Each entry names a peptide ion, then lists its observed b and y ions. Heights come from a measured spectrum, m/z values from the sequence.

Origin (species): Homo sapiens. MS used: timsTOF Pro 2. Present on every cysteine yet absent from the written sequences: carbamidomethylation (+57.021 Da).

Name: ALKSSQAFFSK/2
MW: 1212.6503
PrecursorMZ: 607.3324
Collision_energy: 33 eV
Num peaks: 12
381.213 333 y3+
400.255 538 b4+
487.287 577 b5+
599.319 448 y5+
615.346 359 b6+
686.383 141 b7+
727.377 128 y6+
814.409 282 y7+
833.452 999 b8+
901.441 577 y8+
1029.536 819 y9+
1067.552 128 b10+

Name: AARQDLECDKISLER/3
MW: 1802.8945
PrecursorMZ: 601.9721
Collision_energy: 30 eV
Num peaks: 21
299.183 49 b3+
373.232 177 y6++
427.241 123 b4+
430.745 236 y7++
504.278 704 y4+
510.761 64 y8++
530.230 123 b9++
542.268 379 b5+
575.282 59 y9++
617.362 999 y5+
631.824 295 y10++
650.819 350 b11++
655.352 113 b6+
689.338 148 y11++
745.457 143 y6+
784.395 374 b7+
860.484 108 y7+
944.425 49 b8+
1020.514 212 y8+
1059.452 157 b9+
1187.547 59 b10+

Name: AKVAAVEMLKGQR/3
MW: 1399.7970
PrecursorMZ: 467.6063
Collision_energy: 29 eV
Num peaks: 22
200.139 315 b2+
299.208 59 b3+
360.199 505 y3+
366.713 303 y6++
370.245 166 b4+
431.234 666 y7++
441.282 59 b5+
457.262 119 b9++
480.768 65 y8++
488.294 333 y4+
516.287 131 y9++
521.310 285 b10++
540.350 226 b6+
551.805 220 y10++
601.340 59 y11++
601.378 600 y5+
669.393 59 b7+
732.419 999 y6+
861.461 268 y7+
960.530 256 y8+
1031.567 410 y9+
1102.604 190 y10+

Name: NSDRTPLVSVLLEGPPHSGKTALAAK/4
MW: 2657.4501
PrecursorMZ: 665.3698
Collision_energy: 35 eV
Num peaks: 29
336.159 777 b6++
392.701 317 b7++
442.235 523 b8++
473.210 919 b4+
473.308 412 y5+
485.751 602 b9++
492.285 999 y10++
540.812 745 y11++
574.258 380 b5+
589.338 587 y12++
617.849 999 y13++
648.370 634 b12++
682.370 872 y14++
702.451 571 y7+
738.912 380 y15++
759.472 460 y8+
784.395 761 b7+
795.454 317 y16++
838.454 412 b16++
844.988 365 y17++
846.504 412 y9+
883.463 428 b8+
888.504 460 y18++
970.495 174 b9+
1069.564 190 b10+
1080.616 159 y11+
1182.648 159 b11+
1363.733 159 y14+
1476.817 159 y15+

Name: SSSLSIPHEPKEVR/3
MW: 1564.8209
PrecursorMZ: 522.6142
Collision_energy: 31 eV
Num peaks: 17
274.187 221 y2+
403.230 115 y3+
447.743 645 y7++
462.219 186 b5+
496.270 999 y8++
518.259 424 b10++
531.325 256 y4+
552.812 477 y9++
596.328 619 y10++
628.378 628 y5+
652.870 451 y11++
696.386 380 y12++
739.902 248 y13++
757.420 380 y6+
894.479 212 y7+
991.532 663 y8+
1191.648 539 y10+

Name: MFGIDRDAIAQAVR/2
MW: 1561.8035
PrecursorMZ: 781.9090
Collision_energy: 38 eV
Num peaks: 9
657.404 504 y6+
720.350 99 b6+
728.441 999 y7+
843.468 243 y8+
906.414 486 b8+
1019.498 99 b9+
1090.535 207 b10+
1218.594 90 b11+
1289.631 531 b12+

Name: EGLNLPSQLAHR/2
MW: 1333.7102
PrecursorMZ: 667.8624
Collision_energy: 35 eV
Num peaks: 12
300.155 275 b3+
312.178 330 y2+
383.215 645 y3+
414.198 472 b4+
527.282 87 b5+
624.358 456 y5+
711.367 79 b7+
711.390 299 y6+
808.442 999 y7+
921.526 165 y8+
1035.569 205 y9+
1160.606 173 b11+

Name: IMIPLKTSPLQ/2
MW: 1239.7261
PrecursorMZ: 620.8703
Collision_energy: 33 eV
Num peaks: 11
245.132 518 b2+
357.213 934 y3+
444.245 204 y4+
545.293 204 y5+
568.353 222 b5+
673.388 546 y6+
797.495 185 b7+
883.525 999 y8+
884.527 777 b8+
981.580 111 b9+
996.609 398 y9+

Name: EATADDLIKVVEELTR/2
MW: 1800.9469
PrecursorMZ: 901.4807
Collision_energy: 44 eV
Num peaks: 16
302.135 599 b3+
488.199 320 b5+
518.293 573 y4+
603.226 773 b6+
647.336 453 y5+
716.310 999 b7+
746.404 639 y6+
829.394 626 b8+
845.473 559 y7+
973.568 573 y8+
1086.652 480 y9+
1155.626 293 b11+
1199.736 280 y10+
1284.668 146 b12+
1314.763 386 y11+
1429.790 653 y12+

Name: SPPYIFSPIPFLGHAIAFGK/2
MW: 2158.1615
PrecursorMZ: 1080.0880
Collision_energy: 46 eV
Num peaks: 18
351.203 728 y3+
422.240 958 y4+
445.208 562 b4+
535.324 500 y5+
558.292 958 b5+
606.361 208 y6+
705.361 770 b6+
743.420 583 y7+
792.393 999 b7+
800.441 437 y8+
889.445 270 b8+
913.525 666 y9+
1157.647 250 y11+
1270.731 229 y12+
1367.783 208 y13+
1454.815 500 y14+
1553.815 791 b14+
1601.884 708 y15+